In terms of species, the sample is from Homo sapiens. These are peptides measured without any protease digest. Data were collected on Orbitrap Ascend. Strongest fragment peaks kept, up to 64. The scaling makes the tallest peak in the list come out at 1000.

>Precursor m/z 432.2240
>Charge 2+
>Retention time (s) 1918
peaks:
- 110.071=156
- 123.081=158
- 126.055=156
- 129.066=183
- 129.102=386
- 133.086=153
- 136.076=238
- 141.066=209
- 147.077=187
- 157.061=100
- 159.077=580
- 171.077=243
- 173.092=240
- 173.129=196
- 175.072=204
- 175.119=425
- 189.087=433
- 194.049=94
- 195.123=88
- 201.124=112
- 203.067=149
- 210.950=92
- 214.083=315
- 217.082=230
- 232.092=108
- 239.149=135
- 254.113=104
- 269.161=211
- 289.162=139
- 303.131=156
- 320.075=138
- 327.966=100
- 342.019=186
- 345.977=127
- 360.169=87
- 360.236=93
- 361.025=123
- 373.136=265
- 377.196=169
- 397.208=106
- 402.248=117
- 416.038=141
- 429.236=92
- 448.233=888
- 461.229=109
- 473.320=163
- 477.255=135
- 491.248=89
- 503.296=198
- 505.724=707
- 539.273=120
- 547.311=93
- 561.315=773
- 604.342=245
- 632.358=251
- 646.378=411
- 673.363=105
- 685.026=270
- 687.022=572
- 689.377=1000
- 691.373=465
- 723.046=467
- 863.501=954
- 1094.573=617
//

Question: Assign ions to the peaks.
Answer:
mz,ion
175.12,y(1) +R
377.20,y(3) +AM
448.23,y(4) +A
561.32,y(5) +I
632.36,y(6) +A
689.38,y(7) +G
175.07,b(2) +SS
232.09,b(3) +G
303.13,b(4) +A
360.17,y(3)-NH3
157.06,b(2)-H2O
214.08,b(3)-H2O
147.08,a(2)

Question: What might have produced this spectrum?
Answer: SSGAIAAMR, 0.99

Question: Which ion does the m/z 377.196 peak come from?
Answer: For m/z 377.196, the assignment is y(3): the last 3 residues (AMR), charge 1+.

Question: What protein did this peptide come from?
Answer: Serine hydrolase RBBP9 (RBBP9, O75884), residues 75 to 83.

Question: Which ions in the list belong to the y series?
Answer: y1, y3, y4, y5, y6 and y7.

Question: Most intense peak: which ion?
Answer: The peak at m/z 689.377 is the ion y(7), which here means the last 7 residues (GAIAAMR), charge 1+.